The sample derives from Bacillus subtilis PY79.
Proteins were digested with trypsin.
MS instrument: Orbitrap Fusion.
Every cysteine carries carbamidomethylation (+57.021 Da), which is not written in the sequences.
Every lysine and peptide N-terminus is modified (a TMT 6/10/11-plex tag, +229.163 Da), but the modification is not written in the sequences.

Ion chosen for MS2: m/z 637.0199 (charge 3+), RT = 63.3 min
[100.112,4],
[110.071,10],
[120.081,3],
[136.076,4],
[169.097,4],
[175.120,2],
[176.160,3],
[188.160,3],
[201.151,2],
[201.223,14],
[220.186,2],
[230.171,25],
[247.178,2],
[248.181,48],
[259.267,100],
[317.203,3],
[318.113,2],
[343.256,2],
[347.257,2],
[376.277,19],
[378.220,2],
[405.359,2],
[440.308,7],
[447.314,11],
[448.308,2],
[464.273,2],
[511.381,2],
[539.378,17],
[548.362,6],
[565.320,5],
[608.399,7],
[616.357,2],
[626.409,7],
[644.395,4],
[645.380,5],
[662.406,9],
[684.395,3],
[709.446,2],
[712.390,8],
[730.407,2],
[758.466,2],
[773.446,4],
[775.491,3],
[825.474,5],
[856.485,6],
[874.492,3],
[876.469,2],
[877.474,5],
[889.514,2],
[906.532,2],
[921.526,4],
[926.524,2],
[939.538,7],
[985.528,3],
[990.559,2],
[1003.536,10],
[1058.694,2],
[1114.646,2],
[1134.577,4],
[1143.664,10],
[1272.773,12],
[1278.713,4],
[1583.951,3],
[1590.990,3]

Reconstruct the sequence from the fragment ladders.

Precursor m/z 637.0199 at 3+ works out to 1908.038 Da neutral mass.

y series, C-terminal residue first, counted from water plus a proton (19.018):
y1 376.277: +357.259 = K(+229.16)
y2 447.314: +71.037 = A
y3 548.362: +101.048 = T
y4 662.406: +114.044 = N
y5 775.491: +113.085 = L/I
y6 906.532: +131.041 = M
From the last y ion to the whole peptide (MH+): 1002.51 = an unread stretch

b series, reading in from the N-terminus, initial value a proton (1.007):
b2 440.308: +439.301 = a gap that fits L/I + P, after taking off the terminal +229.16 (order open)
b3 539.378: +99.070 = V
b4 626.409: +87.031 = S
b5 773.446: +147.037 = M(+15.99)
b6 874.492: +101.046 = T
b7 1003.536: +129.044 = E
b8 1134.577: +131.041 = M

So far the sequence reads [gap 439.301]VSM(+15.99)TEMLNTAK, with masses in place of the unread parts. I and L are not distinguished.

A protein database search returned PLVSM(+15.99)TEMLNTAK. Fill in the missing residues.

(+229.16)-PL weighs 439.300, for the gap of 439.301.
Its calculated mass is 1908.047 Da, and the precursor gives 1908.038.

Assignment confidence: very high
Marked peaks: 230.17 = intact tag, 376.28 = y1, 539.38 = b3, 447.31 = y2, 1003.54 = b7, 662.41 = y4, 440.31 = b2, 939.54 = b7-CH4SO, 626.41 = b4, 608.40 = b4-H2O, 856.49 = b6-H2O, 548.36 = y3, 645.38 = y4-NH3, 644.40 = y4-H2O, 1134.58 = b8, 773.45 = b5, 985.53 = b7-H2O, 874.49 = b6, 775.49 = y5, 906.53 = y6, 758.47 = y5-NH3, 709.45 = b5-CH4SO, 511.38 = a3